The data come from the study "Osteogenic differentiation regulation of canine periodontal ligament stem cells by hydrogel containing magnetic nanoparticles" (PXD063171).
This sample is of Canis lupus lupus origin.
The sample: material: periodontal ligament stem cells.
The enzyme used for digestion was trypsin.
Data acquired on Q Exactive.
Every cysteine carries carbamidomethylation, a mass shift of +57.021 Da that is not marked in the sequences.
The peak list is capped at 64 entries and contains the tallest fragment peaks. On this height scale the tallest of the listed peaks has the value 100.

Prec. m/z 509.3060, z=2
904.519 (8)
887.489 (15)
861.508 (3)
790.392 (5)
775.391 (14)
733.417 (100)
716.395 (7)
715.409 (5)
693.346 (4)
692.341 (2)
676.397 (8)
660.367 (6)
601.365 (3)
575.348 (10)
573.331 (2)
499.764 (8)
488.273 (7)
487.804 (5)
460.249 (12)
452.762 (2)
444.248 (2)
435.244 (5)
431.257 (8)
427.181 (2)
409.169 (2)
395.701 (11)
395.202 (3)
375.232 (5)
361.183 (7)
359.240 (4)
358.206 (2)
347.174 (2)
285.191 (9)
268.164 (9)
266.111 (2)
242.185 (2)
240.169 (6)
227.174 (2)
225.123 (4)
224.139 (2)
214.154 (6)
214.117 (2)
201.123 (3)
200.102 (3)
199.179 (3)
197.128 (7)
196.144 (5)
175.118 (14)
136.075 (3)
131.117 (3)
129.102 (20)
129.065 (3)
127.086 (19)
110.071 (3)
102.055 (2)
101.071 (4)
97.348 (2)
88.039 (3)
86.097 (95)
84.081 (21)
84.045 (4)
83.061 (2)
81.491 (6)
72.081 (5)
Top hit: IK[+43.0058]GTSLSIR
Certainty: 0.90
Calculated mass: 1016.5978 Da
Precursor error: -0.4 ppm
Matched intensity: 53%
Cleavages seen: 6 of 8
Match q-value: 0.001
Protein: Alpha-2-macroglobulin (A2M, Q7SIH1)
Protein positions: 414-422
Organism: Bos taurus
Fragment ions: immonium L/I at 86.097; y1 at 175.118; int. SL at 201.123; b2-NH3 at 268.164; b2 at 285.191; y3-NH3 at 358.206; y3 at 375.232; y8-NH3++ at 444.248; y8++ at 452.762; y5 at 575.348; y6 at 676.397; y7-H2O at 715.409; y7-NH3 at 716.395; y7 at 733.417; y8-NH3 at 887.489; y8 at 904.519